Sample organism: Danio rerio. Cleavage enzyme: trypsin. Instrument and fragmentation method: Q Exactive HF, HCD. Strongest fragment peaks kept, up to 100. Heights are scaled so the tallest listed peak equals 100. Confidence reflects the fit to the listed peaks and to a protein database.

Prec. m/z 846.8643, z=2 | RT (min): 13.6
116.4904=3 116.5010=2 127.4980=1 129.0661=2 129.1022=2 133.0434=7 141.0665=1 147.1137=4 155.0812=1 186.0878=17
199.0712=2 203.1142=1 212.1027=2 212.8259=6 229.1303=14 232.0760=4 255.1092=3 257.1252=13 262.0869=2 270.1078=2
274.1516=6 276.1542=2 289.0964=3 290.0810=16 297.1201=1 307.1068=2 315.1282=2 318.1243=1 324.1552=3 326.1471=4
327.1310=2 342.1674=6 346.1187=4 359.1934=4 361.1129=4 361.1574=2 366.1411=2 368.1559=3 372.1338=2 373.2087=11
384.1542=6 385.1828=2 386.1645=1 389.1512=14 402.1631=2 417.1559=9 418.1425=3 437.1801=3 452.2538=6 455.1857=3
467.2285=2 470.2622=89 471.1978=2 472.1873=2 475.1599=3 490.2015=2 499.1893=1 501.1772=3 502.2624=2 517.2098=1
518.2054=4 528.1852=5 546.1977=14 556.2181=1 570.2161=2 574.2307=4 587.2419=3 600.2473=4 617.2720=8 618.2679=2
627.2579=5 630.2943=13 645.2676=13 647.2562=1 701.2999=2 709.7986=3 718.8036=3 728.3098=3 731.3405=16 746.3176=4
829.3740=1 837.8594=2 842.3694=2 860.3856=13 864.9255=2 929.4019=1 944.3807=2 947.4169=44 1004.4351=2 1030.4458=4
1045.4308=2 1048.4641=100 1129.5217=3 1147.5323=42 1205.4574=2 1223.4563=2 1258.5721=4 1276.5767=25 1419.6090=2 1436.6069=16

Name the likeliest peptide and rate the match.
AGGAC[+57.0215]EVTSETC[+57.0215]PPEK
Estimated confidence: 99%

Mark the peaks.
y9 (1048.4641) | y4 (470.2622) | y8 (947.4169) | y10 (1147.5323) | y11 (1276.5767) | b3 (186.0878) | y6 (731.3405) | int(C[+57.0215]E) (290.0810) | y12 (1436.6069) | int(C[+57.0215]EV) (389.1512) | a4 (229.1303) | b6 (546.1977) | b4 (257.1252) | y7 (860.3856) | y5 (630.2943) | b7 (645.2676) | y3 (373.2087) | b5 (417.1559) | a7 (617.2720) | Imm-C(cam) (133.0434) | y4-H2O (452.2538) | b6-H2O (528.1852) | b7-H2O (627.2579) | a6 (518.2054) | y9-H2O (1030.4458) | int(GGAC[+57.0215]) (346.1187) | y11-H2O (1258.5721) | b8 (746.3176) | int(AC[+57.0215]) (232.0760) | y1 (147.1137) | int(PPE) (324.1552) | b8-H2O (728.3098) | int(GAC[+57.0215]) (289.0964) | y12^2 (718.8036) | y12-H2O^2 (709.7986) | int(GAC[+57.0215]E) (418.1425) | y10-H2O (1129.5217) | int(TC[+57.0215]) (262.0869) | y7-H2O (842.3694) | y1-H2O (129.1022) | b12-H2O (1205.4574) | int(C[+57.0215]EVT) (490.2015) | b10-H2O (944.3807) | precursor-H2O^2 (837.8594) | b2 (129.0661) | y2 (276.1542) | b11-H2O (1045.4308) | y8-H2O (929.4019)

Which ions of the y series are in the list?
y1, y2, y3, y4, y5, y6, y7, y8, y9, y10, y11 and y12.